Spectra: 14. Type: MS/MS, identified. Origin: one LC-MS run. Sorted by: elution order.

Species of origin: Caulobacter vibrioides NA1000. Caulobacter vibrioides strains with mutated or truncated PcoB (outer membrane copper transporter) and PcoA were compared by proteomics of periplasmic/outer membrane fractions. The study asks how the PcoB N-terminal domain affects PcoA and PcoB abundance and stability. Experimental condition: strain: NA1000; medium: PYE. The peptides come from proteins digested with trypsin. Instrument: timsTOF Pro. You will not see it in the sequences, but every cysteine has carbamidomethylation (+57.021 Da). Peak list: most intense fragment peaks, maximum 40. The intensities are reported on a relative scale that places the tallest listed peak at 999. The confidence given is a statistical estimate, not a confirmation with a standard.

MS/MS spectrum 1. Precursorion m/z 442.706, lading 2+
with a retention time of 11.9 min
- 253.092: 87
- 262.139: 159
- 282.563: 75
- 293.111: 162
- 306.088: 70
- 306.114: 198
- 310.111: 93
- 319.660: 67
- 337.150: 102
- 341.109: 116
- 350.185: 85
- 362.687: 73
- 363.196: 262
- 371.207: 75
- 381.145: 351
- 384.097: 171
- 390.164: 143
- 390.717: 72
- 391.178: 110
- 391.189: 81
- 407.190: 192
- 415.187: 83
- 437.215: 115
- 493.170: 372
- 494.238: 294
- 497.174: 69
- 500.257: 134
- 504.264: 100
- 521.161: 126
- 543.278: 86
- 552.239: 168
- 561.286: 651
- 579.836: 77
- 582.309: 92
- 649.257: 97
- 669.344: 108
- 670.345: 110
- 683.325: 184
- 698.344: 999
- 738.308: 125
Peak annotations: y2 = 262.139; y3 = 391.178; y4 = 504.264; y5 = 561.286; y6 = 698.344; y7(2+) = 407.190; b4 = 381.145; b5 = 494.238; b7 = 738.308; y5-18 = 543.278; b3-18 = 306.114; int. DH = 253.092; int. DHG = 310.111; int. HGLE = 437.215
Suggested sequence: ADHGLEDK (prob. 99%)
Formula: C36H57N11O15 | Protein's organism: Caulobacter vibrioides

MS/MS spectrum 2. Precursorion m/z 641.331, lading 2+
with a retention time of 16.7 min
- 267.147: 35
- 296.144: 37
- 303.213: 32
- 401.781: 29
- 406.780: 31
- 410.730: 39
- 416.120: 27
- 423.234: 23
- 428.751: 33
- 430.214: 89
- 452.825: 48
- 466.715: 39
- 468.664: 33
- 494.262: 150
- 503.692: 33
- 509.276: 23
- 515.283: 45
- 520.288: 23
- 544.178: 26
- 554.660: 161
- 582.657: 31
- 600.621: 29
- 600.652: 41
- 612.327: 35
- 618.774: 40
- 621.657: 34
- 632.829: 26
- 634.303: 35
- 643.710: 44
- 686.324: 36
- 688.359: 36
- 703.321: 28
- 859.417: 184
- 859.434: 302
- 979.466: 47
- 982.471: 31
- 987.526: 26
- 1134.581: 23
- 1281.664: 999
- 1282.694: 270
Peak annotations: y2 = 303.213; y5 = 634.303; y8 = 859.434; y8(2+) = 430.214; y9 = 987.526; y9(2+) = 494.262; y10 = 1134.581; b3 = 423.234; b4 = 520.288; b9 = 979.466; a2 = 267.147; prec-17(2+) = 632.829
Suggested sequence: FFKPGASEDKR (prob. 99%)
Formula: C58H88N16O17 | Protein's organism: Caulobacter vibrioides

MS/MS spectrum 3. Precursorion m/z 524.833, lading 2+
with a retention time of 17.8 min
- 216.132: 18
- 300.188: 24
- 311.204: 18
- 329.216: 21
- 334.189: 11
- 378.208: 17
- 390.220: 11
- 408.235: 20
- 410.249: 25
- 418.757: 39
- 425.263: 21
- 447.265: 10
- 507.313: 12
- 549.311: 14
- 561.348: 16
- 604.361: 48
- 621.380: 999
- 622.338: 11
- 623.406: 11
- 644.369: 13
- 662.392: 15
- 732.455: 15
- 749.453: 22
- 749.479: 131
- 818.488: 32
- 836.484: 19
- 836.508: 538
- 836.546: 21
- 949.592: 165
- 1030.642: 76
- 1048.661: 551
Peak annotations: y3 = 425.263; y5 = 621.380; y6 = 749.479; y7 = 836.508; y7(2+) = 418.757; y8 = 949.592; b3 = 300.188; y3-17 = 408.235; y5-17 = 604.361; y6-17 = 732.455; y7-18 = 818.488; y7-17(2+) = 410.249; prec = 1048.661; int. SK = 216.132; int. LSK-18 = 311.204; int. LSK = 329.216; int. PVH = 334.189
Suggested sequence: VLSKPVHLR (prob. 99%)
Formula: C48H85N15O11 | Protein's organism: Caulobacter vibrioides

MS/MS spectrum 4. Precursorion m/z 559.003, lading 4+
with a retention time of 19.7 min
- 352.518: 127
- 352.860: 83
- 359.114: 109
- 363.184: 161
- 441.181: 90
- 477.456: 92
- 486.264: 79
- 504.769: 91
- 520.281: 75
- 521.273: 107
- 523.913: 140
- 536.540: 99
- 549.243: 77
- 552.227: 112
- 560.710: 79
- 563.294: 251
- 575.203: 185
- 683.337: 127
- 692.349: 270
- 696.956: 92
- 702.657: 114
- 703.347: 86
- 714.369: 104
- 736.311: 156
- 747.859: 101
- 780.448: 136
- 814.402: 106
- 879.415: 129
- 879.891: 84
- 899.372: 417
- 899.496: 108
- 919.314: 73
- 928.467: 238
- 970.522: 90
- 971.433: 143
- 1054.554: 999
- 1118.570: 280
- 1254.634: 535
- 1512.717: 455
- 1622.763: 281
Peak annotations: y7 = 714.369; y10 = 1054.554; y11(2+) = 563.294; y12 = 1254.634; y14 = 1512.717; y13-18(2+) = 683.337; y14-18(2+) = 747.859; y15-18 = 1622.763
Suggested sequence: GAFSDDQEEEAPSRPAGPHVH (prob. 90%)
Formula: C94H137N29O35 | Protein's organism: Caulobacter vibrioides

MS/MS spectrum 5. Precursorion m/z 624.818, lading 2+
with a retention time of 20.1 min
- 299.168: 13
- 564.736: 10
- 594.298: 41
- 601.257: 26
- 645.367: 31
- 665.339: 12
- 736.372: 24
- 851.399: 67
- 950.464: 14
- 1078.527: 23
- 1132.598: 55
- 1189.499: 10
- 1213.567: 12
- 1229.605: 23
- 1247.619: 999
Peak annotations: y5 = 594.298; y6 = 665.339; y7 = 736.372; y8 = 851.399; y9 = 950.464; y11 = 1078.527; b4 = 299.168
Suggested sequence: VAGAVDAAGQAYR (prob. 90%)
Formula: C53H85N17O18 | Protein's organism: Caulobacter vibrioides

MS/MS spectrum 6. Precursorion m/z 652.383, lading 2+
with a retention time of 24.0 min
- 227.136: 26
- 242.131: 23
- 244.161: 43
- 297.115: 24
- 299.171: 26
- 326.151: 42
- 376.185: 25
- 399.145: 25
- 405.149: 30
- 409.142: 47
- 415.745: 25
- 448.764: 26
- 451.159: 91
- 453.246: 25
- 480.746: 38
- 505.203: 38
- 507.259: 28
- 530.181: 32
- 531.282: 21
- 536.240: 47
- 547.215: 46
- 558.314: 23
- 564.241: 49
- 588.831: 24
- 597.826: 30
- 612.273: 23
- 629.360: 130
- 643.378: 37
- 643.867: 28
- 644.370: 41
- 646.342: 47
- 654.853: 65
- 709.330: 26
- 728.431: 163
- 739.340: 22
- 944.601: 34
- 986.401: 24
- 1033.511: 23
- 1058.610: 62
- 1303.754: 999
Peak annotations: y5 = 531.282; y6 = 644.370; b8(2+) = 415.745; b10 = 1058.610; prec-18(2+) = 643.378; prec-17(2+) = 643.867; prec = 1303.754
Suggested sequence: RVPAHVLGLDAR (prob. 90%)
Formula: C57H98N20O15 | Protein's organism: Caulobacter vibrioides

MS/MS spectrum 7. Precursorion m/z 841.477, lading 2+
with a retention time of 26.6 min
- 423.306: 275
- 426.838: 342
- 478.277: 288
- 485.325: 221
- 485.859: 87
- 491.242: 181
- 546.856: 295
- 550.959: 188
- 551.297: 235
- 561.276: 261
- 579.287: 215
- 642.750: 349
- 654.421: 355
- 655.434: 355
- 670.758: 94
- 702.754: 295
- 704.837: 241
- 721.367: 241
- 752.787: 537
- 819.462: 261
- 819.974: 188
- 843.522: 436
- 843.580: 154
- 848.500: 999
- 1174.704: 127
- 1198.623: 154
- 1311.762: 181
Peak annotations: y6 = 654.421; y8 = 848.500; y12 = 1174.704; y13 = 1311.762; b6 = 579.287; b8 = 721.367; b13 = 1198.623; b6-18 = 561.276
Suggested sequence: TPATHAAALGHVAPLVR (prob. 90%)
Formula: C75H124N24O20 | Protein's organism: Caulobacter vibrioides

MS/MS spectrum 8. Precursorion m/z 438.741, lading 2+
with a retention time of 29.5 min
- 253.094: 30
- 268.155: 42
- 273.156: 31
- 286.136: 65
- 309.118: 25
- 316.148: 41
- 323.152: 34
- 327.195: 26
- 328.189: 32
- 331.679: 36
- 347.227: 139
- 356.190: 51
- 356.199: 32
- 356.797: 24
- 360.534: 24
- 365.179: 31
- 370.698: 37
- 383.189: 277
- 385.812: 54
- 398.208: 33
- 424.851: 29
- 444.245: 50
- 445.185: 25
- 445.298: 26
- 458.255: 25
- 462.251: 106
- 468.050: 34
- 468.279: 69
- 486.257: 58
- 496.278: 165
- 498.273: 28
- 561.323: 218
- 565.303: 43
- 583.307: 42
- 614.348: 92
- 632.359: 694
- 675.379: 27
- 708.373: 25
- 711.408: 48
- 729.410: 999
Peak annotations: y3 = 347.227; y4 = 462.251; y5 = 561.323; y6 = 632.359; y7 = 729.410; y4-18 = 444.245; y6-18 = 614.348; y7-18 = 711.408; y7-18(2+) = 356.199; int. AVD = 286.136; int. DLS = 316.148; int. PAVD = 383.189; int. PAVDLS = 583.307
Suggested sequence: FPAVDLSK (prob. 99%)
Formula: C41H65N9O12 | Protein's organism: Caulobacter vibrioides

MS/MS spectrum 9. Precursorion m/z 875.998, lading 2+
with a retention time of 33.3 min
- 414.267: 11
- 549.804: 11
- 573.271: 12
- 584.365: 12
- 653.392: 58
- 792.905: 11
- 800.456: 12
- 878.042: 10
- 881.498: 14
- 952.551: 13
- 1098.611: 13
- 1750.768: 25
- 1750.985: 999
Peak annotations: y4 = 414.267; y7 = 653.392; y9 = 881.498; y10 = 952.551; b5 = 573.271; b10(2+) = 549.804
Suggested sequence: KGHYSLLAIDAPAPAVK (prob. 90%)
Formula: C81H131N21O22 | Protein's organism: Caulobacter vibrioides

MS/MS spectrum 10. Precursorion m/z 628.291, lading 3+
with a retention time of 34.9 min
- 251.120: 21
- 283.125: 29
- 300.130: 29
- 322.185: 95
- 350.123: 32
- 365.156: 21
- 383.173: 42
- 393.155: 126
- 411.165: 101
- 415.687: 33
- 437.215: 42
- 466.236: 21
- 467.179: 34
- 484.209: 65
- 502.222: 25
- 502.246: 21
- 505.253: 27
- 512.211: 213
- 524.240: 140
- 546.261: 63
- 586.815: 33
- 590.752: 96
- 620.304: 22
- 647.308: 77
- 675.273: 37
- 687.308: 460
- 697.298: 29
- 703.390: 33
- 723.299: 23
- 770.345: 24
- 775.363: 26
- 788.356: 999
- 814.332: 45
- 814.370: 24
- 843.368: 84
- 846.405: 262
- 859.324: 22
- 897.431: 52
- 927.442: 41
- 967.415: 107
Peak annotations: y5 = 546.261; y6 = 647.308; y7 = 775.363; y8 = 846.405; b6 = 723.299; a2 = 251.120
Suggested sequence: MFTDDLNTVAQTADGQR (prob. 90%)
Formula: C77H123N23O30S | Protein's organism: Caulobacter vibrioides

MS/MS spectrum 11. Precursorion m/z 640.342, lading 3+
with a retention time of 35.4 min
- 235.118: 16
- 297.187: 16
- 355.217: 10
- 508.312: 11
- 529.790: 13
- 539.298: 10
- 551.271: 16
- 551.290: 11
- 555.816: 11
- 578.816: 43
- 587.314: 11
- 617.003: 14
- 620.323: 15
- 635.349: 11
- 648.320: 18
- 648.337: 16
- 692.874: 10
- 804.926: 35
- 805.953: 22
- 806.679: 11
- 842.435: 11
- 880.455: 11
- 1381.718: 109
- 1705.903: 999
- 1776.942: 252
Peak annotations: y4 = 508.312; y8(2+) = 529.790; y11 = 1381.718; y14(2+) = 804.926; y15 = 1705.903; y16 = 1776.942; b8 = 635.349; y16-17(2+) = 880.455; int. PH = 235.118; int. HHLY = 551.271; int. PHHLY = 648.320
Suggested sequence: AAAPGGLPEPHHLYITFK (prob. 90%)
Formula: C91H135N23O23 | Protein's organism: Caulobacter vibrioides

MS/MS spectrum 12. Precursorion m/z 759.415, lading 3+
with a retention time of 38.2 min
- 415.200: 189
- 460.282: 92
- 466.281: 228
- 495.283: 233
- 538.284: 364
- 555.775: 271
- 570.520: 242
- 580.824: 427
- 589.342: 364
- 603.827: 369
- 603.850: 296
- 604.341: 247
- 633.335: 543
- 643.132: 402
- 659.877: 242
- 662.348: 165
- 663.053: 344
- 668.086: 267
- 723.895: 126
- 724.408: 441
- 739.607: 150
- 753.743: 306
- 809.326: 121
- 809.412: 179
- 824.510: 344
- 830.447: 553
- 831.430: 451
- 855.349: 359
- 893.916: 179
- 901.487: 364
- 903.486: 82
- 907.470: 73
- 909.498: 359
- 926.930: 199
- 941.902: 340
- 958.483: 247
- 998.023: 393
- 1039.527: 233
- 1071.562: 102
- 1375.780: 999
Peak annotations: y4 = 460.282; y6 = 662.348; y8 = 830.447; y9 = 901.487; y10 = 958.483; y11 = 1071.562; b13(2+) = 659.877; b14 = 1375.780; b15(2+) = 723.895; b11-17(2+) = 538.284; prec-17(3+) = 753.743
Suggested sequence: LLGARPDPSQGLLGAAPSDVVSR (prob. 90%)
Formula: C98H166N30O32 | Protein's organism: Caulobacter vibrioides

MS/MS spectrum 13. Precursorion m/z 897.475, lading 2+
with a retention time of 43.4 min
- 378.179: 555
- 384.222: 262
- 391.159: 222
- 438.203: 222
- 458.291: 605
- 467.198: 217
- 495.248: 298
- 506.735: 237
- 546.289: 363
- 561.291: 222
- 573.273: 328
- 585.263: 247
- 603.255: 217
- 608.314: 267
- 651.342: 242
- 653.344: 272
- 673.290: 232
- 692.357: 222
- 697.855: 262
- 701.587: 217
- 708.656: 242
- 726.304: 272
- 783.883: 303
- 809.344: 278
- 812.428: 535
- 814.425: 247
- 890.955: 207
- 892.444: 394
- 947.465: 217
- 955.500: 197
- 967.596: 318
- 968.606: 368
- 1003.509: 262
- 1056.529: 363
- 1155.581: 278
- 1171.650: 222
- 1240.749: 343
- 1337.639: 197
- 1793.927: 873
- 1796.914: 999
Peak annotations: y9 = 967.596; y12 = 1240.749; b3 = 391.159; b6 = 726.304; b7-18 = 809.344; y9 13C = 968.606
Suggested sequence: DQFYATTPITVTPAIR (prob. 90%)
Formula: C82H128N20O25 | Protein's organism: Caulobacter vibrioides

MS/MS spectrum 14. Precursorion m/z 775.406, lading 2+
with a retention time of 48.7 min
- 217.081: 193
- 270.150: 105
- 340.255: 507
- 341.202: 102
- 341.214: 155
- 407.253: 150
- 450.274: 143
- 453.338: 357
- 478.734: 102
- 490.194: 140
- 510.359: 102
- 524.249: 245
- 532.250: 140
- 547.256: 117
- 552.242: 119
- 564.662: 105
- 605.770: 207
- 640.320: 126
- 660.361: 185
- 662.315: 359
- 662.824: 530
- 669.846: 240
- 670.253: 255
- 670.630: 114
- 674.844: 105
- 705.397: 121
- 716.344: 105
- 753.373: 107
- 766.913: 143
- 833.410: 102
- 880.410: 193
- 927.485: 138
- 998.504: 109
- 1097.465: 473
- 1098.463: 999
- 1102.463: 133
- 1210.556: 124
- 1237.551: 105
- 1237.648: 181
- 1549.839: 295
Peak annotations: y4 = 524.249; y7 = 880.410; y9 = 1097.465; y10 = 1210.556; y10(2+) = 605.770; y11(2+) = 662.315; b3 = 340.255; b4 = 453.338; b5 = 510.359; b8 = 927.485
Suggested sequence: LLLLGCEQVFSDR (prob. 99%)
Formula: C68H112N18O21S | Protein's organism: Caulobacter vibrioides